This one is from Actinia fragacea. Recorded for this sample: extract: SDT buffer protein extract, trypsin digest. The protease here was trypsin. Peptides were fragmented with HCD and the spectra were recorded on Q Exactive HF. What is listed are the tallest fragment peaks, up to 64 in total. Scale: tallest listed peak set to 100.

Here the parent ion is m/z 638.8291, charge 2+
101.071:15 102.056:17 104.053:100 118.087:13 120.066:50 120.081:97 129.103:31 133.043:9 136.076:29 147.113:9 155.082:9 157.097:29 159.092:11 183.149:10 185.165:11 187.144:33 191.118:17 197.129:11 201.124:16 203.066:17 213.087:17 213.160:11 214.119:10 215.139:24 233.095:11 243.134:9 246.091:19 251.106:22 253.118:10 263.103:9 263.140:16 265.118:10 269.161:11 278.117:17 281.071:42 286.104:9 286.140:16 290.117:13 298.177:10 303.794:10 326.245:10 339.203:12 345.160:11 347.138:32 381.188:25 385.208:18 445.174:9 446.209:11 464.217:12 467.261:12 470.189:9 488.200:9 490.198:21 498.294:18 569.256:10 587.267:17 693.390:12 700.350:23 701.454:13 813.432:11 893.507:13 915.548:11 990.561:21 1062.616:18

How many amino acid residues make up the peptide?
It has 13 residues.

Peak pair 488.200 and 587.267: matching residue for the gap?
The observed gap, 99.067, agrees with the residue mass of valine (V), 99.068.

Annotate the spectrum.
{"y1-H2O": 102.06, "M immonium": 104.05, "y1": 120.07, "b2": 203.07, "int VGG": 214.12, "y2-H2O": 233.10, "int GGM": 246.09, "y2": 251.11, "int DIG": 286.14, "y3-H2O": 290.12, "int VLL": 326.25, "int VGGM": 345.16, "y4-H2O": 347.14, "int IGDV": 385.21, "y5-H2O": 446.21, "y5": 464.22, "b5-H2O": 470.19, "b5": 488.20, "b6-H2O": 569.26, "b6": 587.27, "b7": 700.35, "b8": 813.43}

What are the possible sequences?
SDIGDVLLVGGMT
Estimated probability: 99%

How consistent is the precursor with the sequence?
The calculated value is m/z 638.8263, and the resulting error is +4.4 ppm.

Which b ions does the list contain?
b2, b5, b6, b7 and b8.

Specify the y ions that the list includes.
y1, y2 and y5.

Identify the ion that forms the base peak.
The peak at m/z 104.053 is M immonium: the immonium ion of methionine.